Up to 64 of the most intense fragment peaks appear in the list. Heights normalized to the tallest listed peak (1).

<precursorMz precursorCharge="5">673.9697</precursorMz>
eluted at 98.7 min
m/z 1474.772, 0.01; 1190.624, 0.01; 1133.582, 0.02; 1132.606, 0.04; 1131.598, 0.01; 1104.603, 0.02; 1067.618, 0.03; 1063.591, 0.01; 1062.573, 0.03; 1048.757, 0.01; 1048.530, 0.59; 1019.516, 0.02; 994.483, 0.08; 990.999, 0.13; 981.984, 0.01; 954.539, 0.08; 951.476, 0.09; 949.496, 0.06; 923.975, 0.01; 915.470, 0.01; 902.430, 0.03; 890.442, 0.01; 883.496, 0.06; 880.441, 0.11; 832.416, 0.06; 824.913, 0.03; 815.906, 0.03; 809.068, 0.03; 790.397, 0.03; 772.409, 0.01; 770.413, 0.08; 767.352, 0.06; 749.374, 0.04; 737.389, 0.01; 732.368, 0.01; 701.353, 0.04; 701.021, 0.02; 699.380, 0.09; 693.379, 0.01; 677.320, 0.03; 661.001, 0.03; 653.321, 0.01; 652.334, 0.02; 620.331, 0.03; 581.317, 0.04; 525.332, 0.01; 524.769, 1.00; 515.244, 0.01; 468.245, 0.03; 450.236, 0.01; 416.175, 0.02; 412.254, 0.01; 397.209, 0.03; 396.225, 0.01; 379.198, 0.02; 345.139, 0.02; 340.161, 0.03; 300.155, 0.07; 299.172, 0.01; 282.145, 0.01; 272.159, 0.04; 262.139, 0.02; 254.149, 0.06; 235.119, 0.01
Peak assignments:
  699.380 y7
  770.413 y8 +A
  883.496 y9 +L
  954.539 y10 +A
  1067.618 y11 +L
  923.975 b18^2
  1062.573 y22-18^2
  915.470 b18-17^2
Proposed peptide: VVASIDDEGKPIHALDVSPGGQLLALAGTGTHVK (weak)

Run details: Sample species: Nematostella vectensis. Peptides were produced with trypsin as the protease. Instrument: Q Exactive, HCD.